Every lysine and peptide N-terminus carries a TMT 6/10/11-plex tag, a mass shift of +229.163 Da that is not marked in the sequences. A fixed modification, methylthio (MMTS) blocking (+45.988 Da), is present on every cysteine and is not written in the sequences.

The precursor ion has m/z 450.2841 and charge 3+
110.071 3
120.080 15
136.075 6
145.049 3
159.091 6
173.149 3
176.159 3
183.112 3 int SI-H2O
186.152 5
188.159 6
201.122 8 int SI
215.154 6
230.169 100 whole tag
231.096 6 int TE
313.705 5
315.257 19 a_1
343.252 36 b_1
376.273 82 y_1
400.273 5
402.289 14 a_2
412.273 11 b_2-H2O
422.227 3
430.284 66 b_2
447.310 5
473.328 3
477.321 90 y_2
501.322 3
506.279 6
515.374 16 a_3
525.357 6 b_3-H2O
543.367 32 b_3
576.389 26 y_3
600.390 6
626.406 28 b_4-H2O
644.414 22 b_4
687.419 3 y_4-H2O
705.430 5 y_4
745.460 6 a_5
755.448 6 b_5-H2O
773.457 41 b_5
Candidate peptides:
1. LSITEVTK, 99%
Mods: only the fixed ones | Share of listed intensity explained: 87% | Bond coverage: 7 of 7 | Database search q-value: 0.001 | Stretches of unproven order: none

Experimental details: Species in the dataset: Mus musculus and Rattus norvegicus. The digest was prepared with trypsin. What were the spectra measured on? Q Exactive HF.